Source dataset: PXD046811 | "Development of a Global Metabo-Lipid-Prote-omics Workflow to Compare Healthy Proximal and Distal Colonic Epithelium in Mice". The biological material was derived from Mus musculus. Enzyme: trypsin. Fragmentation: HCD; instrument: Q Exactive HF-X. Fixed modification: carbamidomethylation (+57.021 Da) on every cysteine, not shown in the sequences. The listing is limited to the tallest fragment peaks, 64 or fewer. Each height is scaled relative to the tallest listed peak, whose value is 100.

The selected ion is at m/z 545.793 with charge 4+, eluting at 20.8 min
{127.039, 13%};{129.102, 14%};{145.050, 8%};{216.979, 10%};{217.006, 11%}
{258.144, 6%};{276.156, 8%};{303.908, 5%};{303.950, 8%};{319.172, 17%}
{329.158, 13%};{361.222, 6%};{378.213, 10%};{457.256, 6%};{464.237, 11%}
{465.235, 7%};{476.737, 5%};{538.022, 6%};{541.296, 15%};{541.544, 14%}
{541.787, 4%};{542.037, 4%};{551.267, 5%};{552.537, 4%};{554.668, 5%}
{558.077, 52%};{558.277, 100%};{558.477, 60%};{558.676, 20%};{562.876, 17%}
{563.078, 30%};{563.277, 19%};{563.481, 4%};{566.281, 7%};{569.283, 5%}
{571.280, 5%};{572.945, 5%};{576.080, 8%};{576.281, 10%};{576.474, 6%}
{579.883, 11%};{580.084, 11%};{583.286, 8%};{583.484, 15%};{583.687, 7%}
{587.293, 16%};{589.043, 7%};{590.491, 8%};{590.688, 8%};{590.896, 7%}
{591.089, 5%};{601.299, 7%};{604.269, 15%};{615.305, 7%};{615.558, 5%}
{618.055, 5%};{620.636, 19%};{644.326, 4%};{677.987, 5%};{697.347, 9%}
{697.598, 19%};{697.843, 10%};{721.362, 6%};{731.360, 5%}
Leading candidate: EKKPQKPVKEEQSGPVDEK
Reliability: 0.90
Not ruled out: n/a
Chemical formula: C94H158N26O33
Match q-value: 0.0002
Organism: Mus musculus
Stretches of unproven order: E1-K2, K3-K6, P7-Q12, P15-D17, E18-K19
Interpreted peaks: y2 276.156 | y5 587.293 | y6 644.326 | y7 731.360 | y13++ 721.362 | b2 258.144 | y1-H2O 129.102 | y5-H2O 569.283 | b6-H2O++ 361.222 | precursor-H2O++++ 541.296 | precursor-NH3++++ 541.544